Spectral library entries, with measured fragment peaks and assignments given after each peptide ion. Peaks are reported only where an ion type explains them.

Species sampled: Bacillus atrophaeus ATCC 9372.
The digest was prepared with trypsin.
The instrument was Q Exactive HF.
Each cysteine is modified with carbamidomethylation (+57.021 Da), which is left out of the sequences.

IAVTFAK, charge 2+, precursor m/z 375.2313
<pre>
1) 72.08 = 0.109 <V immonium>
2) 74.06 = 0.042 <T immonium>
3) 84.08 = 0.091 <K-NH3 immonium>
4) 86.10 = 1.000 <L/I immonium>
5) 120.08 = 0.081 <F immonium>
6) 129.10 = 0.082 <y1-H2O>
7) 147.11 = 0.051 <y1>
8) 157.13 = 0.154 <a2>
9) 185.13 = 0.082 <b2>
10) 218.15 = 0.053 <y2>
11) 320.16 = 0.035 <internal TFA>
12) 365.22 = 0.058 <y3>
13) 466.27 = 0.070 <y4>
14) 565.33 = 0.061 <y5>
15) 636.37 = 0.061 <y6>
</pre>
How sure: near certain

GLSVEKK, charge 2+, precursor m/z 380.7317
<pre>
1) 72.08 = 0.022 <V immonium>
2) 84.08 = 0.078 <K-NH3 immonium>
3) 86.10 = 0.326 <L/I immonium>
4) 129.10 = 0.206 <y1-H2O>
5) 130.09 = 0.027 <y1-NH3>
6) 143.12 = 1.000 <a2>
7) 147.11 = 0.072 <y1>
8) 159.11 = 0.079 <internal SV-CO>
9) 171.11 = 0.186 <b2>
10) 187.11 = 0.060 <internal SV>
11) 240.13 = 0.168 <b3-H2O>
12) 257.20 = 0.026 <y2-H2O>
13) 258.15 = 0.079 <b3>
14) 275.21 = 0.140 <y2>
15) 286.67 = 0.016 <y5-H2O^2>
16) 295.68 = 0.102 <y5^2>
17) 316.15 = 0.038 <internal SVE>
18) 352.22 = 0.026 <y6^2>
19) 371.72 = 0.026 <precursor-H2O^2>
20) 386.24 = 0.056 <y3-H2O>
21) 404.25 = 0.071 <y3>
22) 444.25 = 0.022 <internal SVEK>
23) 503.32 = 0.061 <y4>
24) 572.34 = 0.020 <y5-H2O>
25) 590.35 = 0.211 <y5>
</pre>
How sure: near certain

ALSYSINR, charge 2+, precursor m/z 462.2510
<pre>
1) 86.10 = 1.000 <L/I immonium>
2) 136.08 = 0.116 <Y immonium>
3) 157.13 = 0.988 <a2>
4) 175.12 = 0.094 <y1>
5) 185.13 = 0.383 <b2>
6) 201.12 = 0.033 <internal LS>
7) 223.11 = 0.181 <internal SY-CO>
8) 251.10 = 0.051 <internal SY>
9) 254.15 = 0.051 <b3-H2O>
10) 272.13 = 0.044 <y2-NH3>
11) 272.16 = 0.060 <b3>
12) 289.16 = 0.058 <y2>
13) 361.18 = 0.072 <y6-H2O^2>
14) 402.24 = 0.070 <y3>
15) 489.28 = 0.306 <y4>
16) 652.34 = 0.176 <y5>
17) 739.37 = 0.462 <y6>
</pre>
How sure: near certain

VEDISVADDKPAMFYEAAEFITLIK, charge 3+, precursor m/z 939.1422
<pre>
1) 201.12 = 0.468 <a2>
2) 203.08 = 0.174 <internal AM>
3) 229.12 = 0.301 <b2>
4) 245.08 = 0.125 <internal ED>
5) 260.20 = 0.113 <y2>
6) 344.14 = 1.000 <b3>
7) 373.28 = 0.137 <y3>
8) 429.23 = 0.218 <a4>
9) 457.23 = 0.106 <b4>
10) 474.32 = 0.248 <y4>
11) 544.26 = 0.112 <b5>
12) 587.41 = 0.113 <y5>
13) 734.48 = 0.134 <y6>
14) 863.51 = 0.223 <y7>
15) 934.56 = 0.235 <y8>
16) 1005.61 = 0.386 <y9>
17) 1087.03 = 0.158 <y19^2>
18) 1134.63 = 0.258 <y10>
19) 1180.09 = 0.203 <y21^2>
20) 1180.59 = 0.338 <y21^2 isotope>
21) 1297.68 = 0.202 <y11>
22) 1743.90 = 0.314 <y15>
</pre>
How sure: near certain

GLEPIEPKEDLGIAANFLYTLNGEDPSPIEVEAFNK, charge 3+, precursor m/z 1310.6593
<pre>
1) 340.19 = 0.237 <internal LEP>
2) 408.22 = 0.148 <y3>
3) 479.26 = 0.244 <y4>
4) 524.27 = 0.066 <internal PSPIE>
5) 608.30 = 0.287 <y5>
6) 639.33 = 0.204 <b6>
7) 707.37 = 0.198 <y6>
8) 824.44 = 0.156 <b16^2>
9) 836.42 = 0.195 <y7>
10) 897.97 = 0.254 <b17^2>
11) 1046.55 = 0.320 <y9>
12) 1213.59 = 0.068 <y11-NH3>
13) 1221.63 = 0.099 <b11>
14) 1230.63 = 1.000 <y11>
15) 1345.66 = 0.327 <y12>
16) 1391.74 = 0.140 <b13>
17) 1462.77 = 0.099 <b14>
18) 1474.72 = 0.096 <y13>
19) 1531.73 = 0.334 <y14>
20) 1533.76 = 0.206 <y28^2>
21) 1628.77 = 0.080 <y15-NH3>
22) 1645.78 = 0.364 <y15>
23) 1758.85 = 0.099 <y16>
24) 1859.92 = 0.143 <y17>
25) 1908.03 = 0.098 <b18>
26) 2022.95 = 0.094 <y18>
</pre>
How sure: near certain

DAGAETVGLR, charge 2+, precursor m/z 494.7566
<pre>
1) 72.08 = 0.899 <V immonium>
2) 84.04 = 0.111 <E-H2O immonium>
3) 86.10 = 0.397 <L/I immonium>
4) 101.07 = 0.178 <internal AG-CO>
5) 129.07 = 0.121 <internal AG>
6) 129.10 = 0.422 <internal VG-CO>
7) 157.10 = 0.127 <internal VG>
8) 159.08 = 1.000 <a2>
9) 173.13 = 0.312 <internal TV-CO>
10) 175.12 = 0.459 <y1>
11) 187.07 = 0.581 <b2>
12) 201.12 = 0.173 <internal TV>
13) 244.09 = 0.672 <b3>
14) 287.13 = 0.132 <a4>
15) 315.13 = 0.184 <b4>
16) 345.22 = 0.282 <y3>
17) 444.29 = 0.220 <y4>
18) 545.34 = 0.495 <y5>
19) 674.38 = 0.631 <y6>
20) 745.42 = 0.155 <y7>
21) 802.44 = 0.682 <y8>
</pre>
How sure: near certain